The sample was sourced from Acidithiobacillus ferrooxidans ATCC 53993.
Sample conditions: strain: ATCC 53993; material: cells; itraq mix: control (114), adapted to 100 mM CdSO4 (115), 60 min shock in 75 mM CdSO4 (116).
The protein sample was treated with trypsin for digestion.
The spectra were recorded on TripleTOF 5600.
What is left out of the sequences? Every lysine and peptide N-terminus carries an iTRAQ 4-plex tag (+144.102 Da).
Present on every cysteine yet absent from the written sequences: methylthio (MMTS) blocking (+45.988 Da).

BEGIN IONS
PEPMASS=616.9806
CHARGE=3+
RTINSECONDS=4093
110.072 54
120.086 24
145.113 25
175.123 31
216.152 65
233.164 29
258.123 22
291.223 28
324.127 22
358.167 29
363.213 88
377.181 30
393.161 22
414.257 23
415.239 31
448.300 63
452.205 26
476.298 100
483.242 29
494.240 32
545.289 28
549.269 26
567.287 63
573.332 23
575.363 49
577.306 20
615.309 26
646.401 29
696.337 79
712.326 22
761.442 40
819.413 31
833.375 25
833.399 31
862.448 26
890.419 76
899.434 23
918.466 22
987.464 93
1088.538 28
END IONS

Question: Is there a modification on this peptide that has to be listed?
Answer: No, there is none to report.

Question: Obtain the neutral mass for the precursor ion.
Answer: 1847.920 Da [(m/z − 1.00728) × 3].

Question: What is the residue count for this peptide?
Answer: 15 residues.

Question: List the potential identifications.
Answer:
1) AFIVADTPGHEQYTR [99%]

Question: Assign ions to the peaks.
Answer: 110.072 is immonium H, 324.127 is int GHE, 363.213 is b2, 448.300 is a3, 476.298 is b3, 494.240 is y8²⁺, 549.269 is y4-H2O, 567.287 is y4, 575.363 is b4, 577.306 is b10²⁺, 646.401 is b5, 696.337 is y5, 761.442 is b6, 833.399 is y6, 890.419 is y7, 987.464 is y8

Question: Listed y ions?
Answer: y4, y5, y6, y7 and y8.

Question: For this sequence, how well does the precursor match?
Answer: By calculation the m/z is 616.9835, which means an error of -4.8 ppm.

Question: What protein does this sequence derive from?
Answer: Multifunctional fusion protein (cysC, A0A2W1K2H3), residues 85 to 99.